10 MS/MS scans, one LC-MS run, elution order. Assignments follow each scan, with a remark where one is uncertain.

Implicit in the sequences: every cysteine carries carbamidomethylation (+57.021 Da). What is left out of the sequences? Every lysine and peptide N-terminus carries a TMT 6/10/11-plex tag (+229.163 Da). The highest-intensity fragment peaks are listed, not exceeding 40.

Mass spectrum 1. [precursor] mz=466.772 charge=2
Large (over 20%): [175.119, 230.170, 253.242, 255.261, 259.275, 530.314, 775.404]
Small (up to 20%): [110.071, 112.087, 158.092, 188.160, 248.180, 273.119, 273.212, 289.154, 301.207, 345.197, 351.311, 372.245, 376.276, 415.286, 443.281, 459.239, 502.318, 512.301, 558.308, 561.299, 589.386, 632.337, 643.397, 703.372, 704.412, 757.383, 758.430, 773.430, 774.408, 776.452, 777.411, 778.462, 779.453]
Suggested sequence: AAASLDR (confidence 0.90)
Matched intensity: 37%
Bond coverage: 6 of 6
Order taken from the database: none
Peak annotations: imm(R-NH3) = 112.087, y1-NH3 = 158.092, y1 = 175.119, cleaved tag = 230.170, y2-NH3 = 273.119, a1 = 273.212, b1 = 301.207, b2 = 372.245, a3 = 415.286, b3 = 443.281, a4 = 502.318, b4-H2O = 512.301, b4 = 530.314, y5 = 561.299, y6 = 632.337, b5 = 643.397, b6 = 758.430

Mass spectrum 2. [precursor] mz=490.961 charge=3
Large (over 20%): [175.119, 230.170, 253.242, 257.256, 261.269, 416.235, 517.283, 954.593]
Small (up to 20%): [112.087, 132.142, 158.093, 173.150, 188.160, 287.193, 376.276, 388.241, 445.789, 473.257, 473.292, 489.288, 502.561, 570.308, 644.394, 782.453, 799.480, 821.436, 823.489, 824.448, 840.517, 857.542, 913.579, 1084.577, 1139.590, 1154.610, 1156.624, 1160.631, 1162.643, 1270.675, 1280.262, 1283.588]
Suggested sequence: GETPPVKER (confidence 0.85)
Matched intensity: 39%
Bond coverage: 5 of 8
Order taken from the database: P5-E8
Peak annotations: imm(R-NH3) = 112.087, y1-NH3 = 158.093, y1 = 175.119, cleaved tag = 230.170, b1 = 287.193, a2 = 388.241, b2 = 416.235, a3 = 489.288, b3 = 517.283, y3-NH3 = 644.394, y5-NH3 = 840.517, y5 = 857.542, y6 = 954.593

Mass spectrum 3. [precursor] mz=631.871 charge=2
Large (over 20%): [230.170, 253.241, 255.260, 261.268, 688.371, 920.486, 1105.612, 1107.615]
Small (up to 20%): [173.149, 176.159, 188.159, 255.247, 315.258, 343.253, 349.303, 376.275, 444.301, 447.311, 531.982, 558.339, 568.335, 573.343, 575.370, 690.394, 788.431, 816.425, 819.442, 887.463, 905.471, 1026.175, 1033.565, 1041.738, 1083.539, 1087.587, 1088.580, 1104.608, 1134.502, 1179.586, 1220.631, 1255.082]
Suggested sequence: ITEDQAK (confidence 0.90)
Matched intensity: 37%
Bond coverage: 6 of 6
Order taken from the database: none
Peak annotations: cleaved tag = 230.170, a1 = 315.258, b1 = 343.253, y1 = 376.275, b2 = 444.301, y2 = 447.311, y3-NH3 = 558.339, b3 = 573.343, y3 = 575.370, b4 = 688.371, y4 = 690.394, a5 = 788.431, b5 = 816.425, y5 = 819.442, b6 = 887.463, y6 = 920.486

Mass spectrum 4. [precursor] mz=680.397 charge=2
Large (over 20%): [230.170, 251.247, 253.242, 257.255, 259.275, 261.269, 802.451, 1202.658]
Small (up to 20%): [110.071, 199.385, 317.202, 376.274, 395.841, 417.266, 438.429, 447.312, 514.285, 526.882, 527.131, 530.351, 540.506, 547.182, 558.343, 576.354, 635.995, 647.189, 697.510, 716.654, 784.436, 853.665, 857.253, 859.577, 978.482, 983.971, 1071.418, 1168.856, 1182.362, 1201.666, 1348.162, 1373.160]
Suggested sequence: SQLPEEAK (confidence 0.70)
Peak annotations: cleaved tag = 230.170, b1 = 317.202, y1 = 376.274, a2 = 417.266, y2 = 447.312, a3 = 530.351, b3 = 558.343, y3 = 576.354, b5 = 784.436, y5 = 802.451

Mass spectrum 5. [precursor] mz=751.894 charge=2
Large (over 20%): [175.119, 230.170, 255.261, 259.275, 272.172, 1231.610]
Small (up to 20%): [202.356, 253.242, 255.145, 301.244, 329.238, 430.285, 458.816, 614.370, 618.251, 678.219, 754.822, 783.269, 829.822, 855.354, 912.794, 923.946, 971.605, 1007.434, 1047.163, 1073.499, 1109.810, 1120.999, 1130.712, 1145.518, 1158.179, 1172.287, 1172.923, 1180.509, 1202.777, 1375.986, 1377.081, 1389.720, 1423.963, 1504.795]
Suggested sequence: VTPSPGAYNDPR (confidence 0.85)
Matched intensity: 51%
Bond coverage: 5 of 11
Order taken from the database: P3-S4, P5-D10
Peak annotations: y1 = 175.119, cleaved tag = 230.170, y2-NH3 = 255.145, y2 = 272.172, a1 = 301.244, b1 = 329.238, b2 = 430.285, b4 = 614.370, PGAYND internal = 618.251, y10 = 1073.499, b10 = 1231.610

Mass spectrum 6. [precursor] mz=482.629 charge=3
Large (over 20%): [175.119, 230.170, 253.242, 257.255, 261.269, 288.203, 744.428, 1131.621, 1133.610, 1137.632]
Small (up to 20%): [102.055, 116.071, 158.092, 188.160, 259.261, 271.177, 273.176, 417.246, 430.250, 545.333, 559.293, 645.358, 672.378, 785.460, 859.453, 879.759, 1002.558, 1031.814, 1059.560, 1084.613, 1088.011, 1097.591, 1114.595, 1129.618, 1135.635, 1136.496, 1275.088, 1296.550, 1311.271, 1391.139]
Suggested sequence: KDVVEEIR (confidence 0.95)
Matched intensity: 26%
Bond coverage: 6 of 7
Order taken from the database: V4-E5
Peak annotations: imm(E) = 102.055, y1-NH3 = 158.092, y1 = 175.119, cleaved tag = 230.170, y2-NH3 = 271.177, y2 = 288.203, y3 = 417.246, y5 = 645.358, y6 = 744.428, y7 = 859.453

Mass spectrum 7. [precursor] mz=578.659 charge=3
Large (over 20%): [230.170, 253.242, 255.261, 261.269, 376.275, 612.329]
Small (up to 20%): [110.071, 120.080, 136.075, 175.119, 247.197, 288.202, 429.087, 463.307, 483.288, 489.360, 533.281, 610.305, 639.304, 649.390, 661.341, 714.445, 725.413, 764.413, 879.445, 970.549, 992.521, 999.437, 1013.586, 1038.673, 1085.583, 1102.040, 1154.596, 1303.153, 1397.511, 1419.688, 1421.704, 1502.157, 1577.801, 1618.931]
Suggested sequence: NREILDDCIK (confidence 0.98)
Matched intensity: 34%
Bond coverage: 6 of 9
Order taken from the database: N1-I4
Peak annotations: cleaved tag = 230.170, y1 = 376.275, b2-NH3 = 483.288, y2 = 489.360, b3-NH3 = 612.329, y3 = 649.390, b4-NH3 = 725.413, y4 = 764.413, y5 = 879.445, b6 = 970.549, y6 = 992.521, b7 = 1085.583

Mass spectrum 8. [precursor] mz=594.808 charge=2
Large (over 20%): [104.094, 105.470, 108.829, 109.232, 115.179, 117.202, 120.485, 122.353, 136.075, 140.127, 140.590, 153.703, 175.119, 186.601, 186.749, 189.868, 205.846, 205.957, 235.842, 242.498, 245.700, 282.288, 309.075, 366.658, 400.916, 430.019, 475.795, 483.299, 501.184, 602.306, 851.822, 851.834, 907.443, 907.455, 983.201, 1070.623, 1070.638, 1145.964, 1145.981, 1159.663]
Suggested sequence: unidentified

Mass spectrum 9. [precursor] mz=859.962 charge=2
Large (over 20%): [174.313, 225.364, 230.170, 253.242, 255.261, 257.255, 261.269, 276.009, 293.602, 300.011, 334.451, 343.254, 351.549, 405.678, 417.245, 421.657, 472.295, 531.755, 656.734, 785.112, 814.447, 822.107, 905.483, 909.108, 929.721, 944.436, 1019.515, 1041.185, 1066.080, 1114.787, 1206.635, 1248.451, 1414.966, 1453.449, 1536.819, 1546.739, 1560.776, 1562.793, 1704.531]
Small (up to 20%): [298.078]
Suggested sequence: LELDNPLYDELR (confidence 0.85)
Matched intensity: 19%
Bond coverage: 5 of 11
Order taken from the database: L3-D4, P6-D9, E10-R12
Peak annotations: cleaved tag = 230.170, b1 = 343.254, y3 = 417.245, b2 = 472.295, b5 = 814.447, y8 = 1019.515

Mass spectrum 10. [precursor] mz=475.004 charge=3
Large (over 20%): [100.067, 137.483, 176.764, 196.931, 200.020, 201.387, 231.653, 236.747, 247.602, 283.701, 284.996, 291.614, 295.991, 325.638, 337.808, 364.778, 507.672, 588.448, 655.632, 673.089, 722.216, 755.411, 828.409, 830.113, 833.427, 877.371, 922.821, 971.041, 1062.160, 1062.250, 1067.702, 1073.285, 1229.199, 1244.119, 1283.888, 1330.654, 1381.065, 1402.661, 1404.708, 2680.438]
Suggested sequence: unassigned

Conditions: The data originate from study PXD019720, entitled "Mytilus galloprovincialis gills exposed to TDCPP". The biological source of the sample is Mytilus galloprovincialis. Sample conditions: run type: fraction series; material: gills; mixed conditions: control, solvent control (acetone) and TDCPP 10 µg/L at 7 and 28 days; extract: high pH reversed-phase peptide fraction; fraction: fraction 3. Protease for the digest: trypsin. MS/MS acquired on LTQ Orbitrap Elite.